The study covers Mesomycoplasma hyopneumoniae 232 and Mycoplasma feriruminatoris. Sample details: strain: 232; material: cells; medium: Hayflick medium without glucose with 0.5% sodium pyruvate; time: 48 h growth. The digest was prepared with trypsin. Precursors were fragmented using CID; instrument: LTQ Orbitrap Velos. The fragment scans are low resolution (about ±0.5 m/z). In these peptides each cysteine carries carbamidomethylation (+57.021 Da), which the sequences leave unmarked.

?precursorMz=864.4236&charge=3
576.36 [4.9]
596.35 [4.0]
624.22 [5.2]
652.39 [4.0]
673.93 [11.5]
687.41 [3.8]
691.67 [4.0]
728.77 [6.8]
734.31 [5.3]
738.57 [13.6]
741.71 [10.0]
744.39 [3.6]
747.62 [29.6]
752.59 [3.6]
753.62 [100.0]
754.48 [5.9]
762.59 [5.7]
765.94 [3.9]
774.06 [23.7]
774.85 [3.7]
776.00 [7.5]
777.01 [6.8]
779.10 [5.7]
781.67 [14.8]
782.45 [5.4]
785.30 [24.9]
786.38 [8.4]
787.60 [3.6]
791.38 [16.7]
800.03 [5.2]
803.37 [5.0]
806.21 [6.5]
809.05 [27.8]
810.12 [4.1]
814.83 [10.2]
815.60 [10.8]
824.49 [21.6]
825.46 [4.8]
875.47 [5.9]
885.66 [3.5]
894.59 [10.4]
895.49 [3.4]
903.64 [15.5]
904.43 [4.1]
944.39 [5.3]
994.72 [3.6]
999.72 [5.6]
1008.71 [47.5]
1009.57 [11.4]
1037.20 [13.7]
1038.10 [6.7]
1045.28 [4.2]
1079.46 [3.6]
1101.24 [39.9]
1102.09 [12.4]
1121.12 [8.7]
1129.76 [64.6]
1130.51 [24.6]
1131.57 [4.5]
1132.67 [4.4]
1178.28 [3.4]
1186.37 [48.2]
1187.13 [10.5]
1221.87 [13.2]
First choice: TPGHPEYGHTLGVEATTGPLGQGIAM (confidence 99%)
Calculated mass: 2590.2486 Da
Share of listed intensity explained: 56%
Bond coverage: 11 of 25
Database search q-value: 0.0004
Protein's organism: Mesomycoplasma hyopneumoniae
Cleavage: one end was not made by the enzyme
Residues whose order the peaks leave open: T1-V13, T17-G18, P19-L20
Identified fragments: 576.36 y6; 673.93 b13++; 738.57 b14++; 753.62 b23+++; 774.06 b15++; 791.38 b24+++; 815.60 b16-H2O++; 824.49 b16++; 894.59 b18-H2O++; 903.64 b18++; 944.39 y10; 1008.71 b20++; 1037.20 b21++; 1101.24 b22++; 1129.76 b23++; 1186.37 b24++; 1221.87 b25++